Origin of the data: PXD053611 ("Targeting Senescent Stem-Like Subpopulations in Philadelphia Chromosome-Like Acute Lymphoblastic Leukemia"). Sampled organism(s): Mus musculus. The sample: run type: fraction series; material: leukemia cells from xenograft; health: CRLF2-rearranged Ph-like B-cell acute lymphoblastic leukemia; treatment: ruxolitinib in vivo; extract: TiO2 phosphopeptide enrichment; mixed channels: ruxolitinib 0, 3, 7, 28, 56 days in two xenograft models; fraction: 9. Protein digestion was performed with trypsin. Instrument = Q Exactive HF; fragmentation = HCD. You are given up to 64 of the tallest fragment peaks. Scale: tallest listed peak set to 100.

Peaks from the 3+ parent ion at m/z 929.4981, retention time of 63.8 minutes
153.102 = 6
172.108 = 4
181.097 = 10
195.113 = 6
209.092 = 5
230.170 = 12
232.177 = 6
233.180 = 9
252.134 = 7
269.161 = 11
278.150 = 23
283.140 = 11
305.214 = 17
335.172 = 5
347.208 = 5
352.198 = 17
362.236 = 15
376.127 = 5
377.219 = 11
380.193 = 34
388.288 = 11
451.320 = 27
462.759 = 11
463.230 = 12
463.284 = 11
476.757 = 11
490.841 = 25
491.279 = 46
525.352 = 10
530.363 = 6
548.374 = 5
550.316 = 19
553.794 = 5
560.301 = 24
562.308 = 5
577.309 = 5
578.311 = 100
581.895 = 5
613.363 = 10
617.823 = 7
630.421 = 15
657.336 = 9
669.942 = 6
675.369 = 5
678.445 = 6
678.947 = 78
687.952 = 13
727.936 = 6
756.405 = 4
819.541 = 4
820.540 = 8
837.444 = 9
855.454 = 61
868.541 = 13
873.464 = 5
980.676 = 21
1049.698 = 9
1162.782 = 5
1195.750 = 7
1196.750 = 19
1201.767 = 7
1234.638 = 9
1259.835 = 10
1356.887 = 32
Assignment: [TMTpro]-GEGPPT[Phospho]PPSQPPLS[Phospho]PK[TMTpro]K[TMTpro] [70%]; [TMTpro]-GEGPPTPPS[Phospho]QPPLS[Phospho]PK[TMTpro]K[TMTpro] [25%]
The peaks do not settle the modification site.
From protein: Phosphatidylinositol 3,4,5-trisphosphate 5-phosphatase 1 (Inpp5d, Q9ES52); Position in protein: 959-975; Species: Mus musculus
Marked peaks (first sequence): 678.947 [y7-98^2], 491.279 [b2], 1356.887 [y7-98], 451.320 [y1], 490.841 [y3^2], 980.676 [y3], 305.214 [cleaved tag], 362.236 [b1], 630.421 [y6-98^2], 463.284 [a2], 1259.835 [y6-98], 525.352 [y4-98^2], 1049.698 [y4-98], 1234.638 [b10-98], 252.134 [int. GPP], 727.936 [y7^2], 1162.782 [y5-98], 376.127 [int. PPT[Phospho]], 581.895 [y5-98^2]